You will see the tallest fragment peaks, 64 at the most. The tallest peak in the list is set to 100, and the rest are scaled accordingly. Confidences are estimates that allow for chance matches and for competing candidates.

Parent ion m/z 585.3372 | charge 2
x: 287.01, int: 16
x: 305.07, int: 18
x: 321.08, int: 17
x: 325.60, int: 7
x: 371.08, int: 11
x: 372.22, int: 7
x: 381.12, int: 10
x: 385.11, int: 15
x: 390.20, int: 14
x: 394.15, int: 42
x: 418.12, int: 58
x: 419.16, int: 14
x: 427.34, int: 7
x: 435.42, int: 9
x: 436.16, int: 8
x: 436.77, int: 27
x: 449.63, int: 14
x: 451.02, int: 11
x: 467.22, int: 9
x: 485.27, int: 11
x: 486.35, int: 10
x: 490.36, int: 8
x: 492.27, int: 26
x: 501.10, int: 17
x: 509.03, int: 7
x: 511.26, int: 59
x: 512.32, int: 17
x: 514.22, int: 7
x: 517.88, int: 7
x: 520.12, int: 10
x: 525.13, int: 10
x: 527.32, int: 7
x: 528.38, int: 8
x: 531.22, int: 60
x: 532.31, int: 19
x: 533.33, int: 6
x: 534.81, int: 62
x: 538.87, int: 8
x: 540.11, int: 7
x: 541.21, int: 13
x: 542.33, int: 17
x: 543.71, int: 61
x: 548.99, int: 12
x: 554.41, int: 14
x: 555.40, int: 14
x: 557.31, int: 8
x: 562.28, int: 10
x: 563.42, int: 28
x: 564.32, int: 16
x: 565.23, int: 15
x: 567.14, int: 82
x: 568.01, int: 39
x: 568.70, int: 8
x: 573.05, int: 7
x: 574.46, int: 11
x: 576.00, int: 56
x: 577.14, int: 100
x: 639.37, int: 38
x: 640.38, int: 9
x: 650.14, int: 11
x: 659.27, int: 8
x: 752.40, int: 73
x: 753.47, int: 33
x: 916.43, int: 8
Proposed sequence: (carb)-FNIIQPGPIK
Confidence: 85%
Lower-ranked matches: something unlisted (confidence 15%)
Molecular formula: C55H88N14O14 | Theoretical neutral mass: 1168.6604 Da | Precursor mass error: -0.5 ppm | Cleavages seen: 5 of 9 | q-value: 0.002 | Protein's organism: Mus musculus | Stretches of unproven order: P6-K10
Assignments:
mz,ion
511.26,y5
639.37,y6
752.40,y7
490.36,y9++
305.07,b2
418.12,b3
531.22,b4
659.27,b5
287.01,b2-H2O
514.22,b4-NH3
390.20,a3
576.00,precursor-H2O++
419.16,b3 M+1
512.32,y5 M+1
532.31,b4 M+1
640.38,y6 M+1
753.47,y7 M+1

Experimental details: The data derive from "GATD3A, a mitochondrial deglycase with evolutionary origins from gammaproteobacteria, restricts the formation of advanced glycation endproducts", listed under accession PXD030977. Sample: Mus musculus. The study characterises GATD3A, an evolutionarily conserved mitochondrial matrix deglycase, and its interaction partners. This dataset holds anti-FLAG co-immunoprecipitations of endogenously FLAG-tagged GATD3A from mouse heart left ventricular mitochondria, in three replicate experiments without a control group. Conditions of this sample: strain: C57BL/6J; material: heart left ventricle mitochondria; genotype: Gatd3a FLAG knock-in (homozygous); extract: anti-FLAG co-immunoprecipitation of GATD3A. The sample was digested using trypsin. Instrument = Orbitrap Fusion Lumos; fragmentation = CID. Fragment m/z values are accurate only to about 0.5.